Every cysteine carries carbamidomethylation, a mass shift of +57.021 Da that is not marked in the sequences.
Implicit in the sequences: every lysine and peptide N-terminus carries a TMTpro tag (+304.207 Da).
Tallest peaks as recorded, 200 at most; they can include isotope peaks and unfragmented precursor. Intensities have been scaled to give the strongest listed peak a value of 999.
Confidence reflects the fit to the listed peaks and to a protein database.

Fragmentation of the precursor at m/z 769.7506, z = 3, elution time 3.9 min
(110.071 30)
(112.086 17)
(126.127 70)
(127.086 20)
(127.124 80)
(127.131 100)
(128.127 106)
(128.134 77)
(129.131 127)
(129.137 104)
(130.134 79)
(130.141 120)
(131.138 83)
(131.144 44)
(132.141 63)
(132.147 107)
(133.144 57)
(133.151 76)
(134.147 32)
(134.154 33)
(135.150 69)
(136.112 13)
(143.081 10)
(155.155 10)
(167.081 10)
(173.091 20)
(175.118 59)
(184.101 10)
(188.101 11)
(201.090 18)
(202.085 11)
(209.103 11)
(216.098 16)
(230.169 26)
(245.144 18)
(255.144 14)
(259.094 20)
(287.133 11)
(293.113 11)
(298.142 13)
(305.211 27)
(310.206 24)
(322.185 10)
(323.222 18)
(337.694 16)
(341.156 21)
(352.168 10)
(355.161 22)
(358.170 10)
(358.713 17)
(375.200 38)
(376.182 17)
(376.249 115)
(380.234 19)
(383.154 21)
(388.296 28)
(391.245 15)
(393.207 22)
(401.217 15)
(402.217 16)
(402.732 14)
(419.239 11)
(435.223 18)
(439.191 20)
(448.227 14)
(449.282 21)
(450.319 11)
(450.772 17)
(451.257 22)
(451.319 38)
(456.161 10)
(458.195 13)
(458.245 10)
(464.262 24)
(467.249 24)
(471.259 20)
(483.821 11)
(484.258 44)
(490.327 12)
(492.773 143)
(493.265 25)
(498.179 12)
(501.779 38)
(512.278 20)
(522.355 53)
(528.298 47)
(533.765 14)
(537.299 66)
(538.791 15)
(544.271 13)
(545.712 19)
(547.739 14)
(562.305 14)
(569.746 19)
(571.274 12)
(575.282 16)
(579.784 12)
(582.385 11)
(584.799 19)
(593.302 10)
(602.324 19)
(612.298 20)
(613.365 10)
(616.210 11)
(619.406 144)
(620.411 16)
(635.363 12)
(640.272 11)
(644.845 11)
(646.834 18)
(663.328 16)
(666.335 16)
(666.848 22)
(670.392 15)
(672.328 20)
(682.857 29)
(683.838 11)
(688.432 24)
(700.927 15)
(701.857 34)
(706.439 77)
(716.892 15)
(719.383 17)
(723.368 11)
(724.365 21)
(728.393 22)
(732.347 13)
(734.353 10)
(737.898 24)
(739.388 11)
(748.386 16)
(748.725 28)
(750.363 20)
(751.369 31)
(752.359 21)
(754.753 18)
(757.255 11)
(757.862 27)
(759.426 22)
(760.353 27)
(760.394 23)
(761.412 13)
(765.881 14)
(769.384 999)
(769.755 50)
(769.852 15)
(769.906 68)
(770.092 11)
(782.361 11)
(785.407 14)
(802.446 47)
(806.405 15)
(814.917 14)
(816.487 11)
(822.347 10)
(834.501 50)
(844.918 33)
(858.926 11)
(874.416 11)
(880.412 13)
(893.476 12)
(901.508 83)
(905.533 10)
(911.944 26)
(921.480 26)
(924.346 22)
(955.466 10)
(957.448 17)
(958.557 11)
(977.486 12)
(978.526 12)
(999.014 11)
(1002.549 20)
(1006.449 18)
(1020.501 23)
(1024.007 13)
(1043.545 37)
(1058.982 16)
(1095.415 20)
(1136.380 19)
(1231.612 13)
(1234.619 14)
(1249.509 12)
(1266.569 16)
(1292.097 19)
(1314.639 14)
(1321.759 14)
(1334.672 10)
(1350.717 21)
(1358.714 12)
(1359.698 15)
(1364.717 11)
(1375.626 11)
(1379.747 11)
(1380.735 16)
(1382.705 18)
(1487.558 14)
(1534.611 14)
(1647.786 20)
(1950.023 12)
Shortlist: {"APR[Deamidated]GDVTAEEAAGASPAK": "more likely than not"}
Observed mass: 2306.230 Da
Peak annotations: 126.13 [reporter ion], 127.12 [reporter ion], 127.13 [reporter ion], 128.13 [reporter ion], 128.13 [reporter ion], 129.13 [reporter ion], 129.14 [reporter ion], 130.13 [reporter ion], 130.14 [reporter ion], 131.14 [reporter ion], 131.14 [reporter ion], 132.14 [reporter ion], 132.15 [reporter ion], 133.14 [reporter ion], 133.15 [reporter ion], 134.15 [reporter ion], 134.15 [reporter ion], 135.15 [reporter ion], 143.08 [int. AA], 173.09 [int. TA], 216.10 [int. GAS], 255.14 [int. PR[Deamidated]], 259.09 [int. EE], 287.13 [int. AGAS], 305.21 [intact tag], 310.21 [y3++], 376.25 [b1], 380.23 [y5-H2O++], 393.21 [b5-NH3++], 451.26 [b6++], 451.32 [y1], 492.77 [b7-H2O++], 493.27 [b7-NH3++], 501.78 [b7++], 522.36 [y2], 528.30 [b8-H2O++], 537.30 [b8++], 593.30 [b9-NH3++], 613.37 [b3-NH3], 619.41 [y3], 620.41 [y3 isotope], 644.85 [y11-NH3++], 666.34 [b10++], 670.39 [b4-NH3], 688.43 [y4-H2O], 701.86 [b11++], 706.44 [y4], 765.88 [b13++], 785.41 [b5-NH3], 802.45 [b5], 816.49 [y6-H2O], 834.50 [y6], 844.92 [b15++], 901.51 [b6], 905.53 [y7], 958.56 [y8-H2O], 1002.55 [b7], 1314.64 [b10-NH3]

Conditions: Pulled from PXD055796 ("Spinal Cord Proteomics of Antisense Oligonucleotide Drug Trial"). The sample under study is from Homo sapiens. Recorded for this sample: run type: fraction series; material: spinal cord tissue; extract: high-pH reversed-phase peptide fraction; fraction: 55. The protease here was trypsin. Acquisition details: instrument Orbitrap Astral, fragmentation HCD.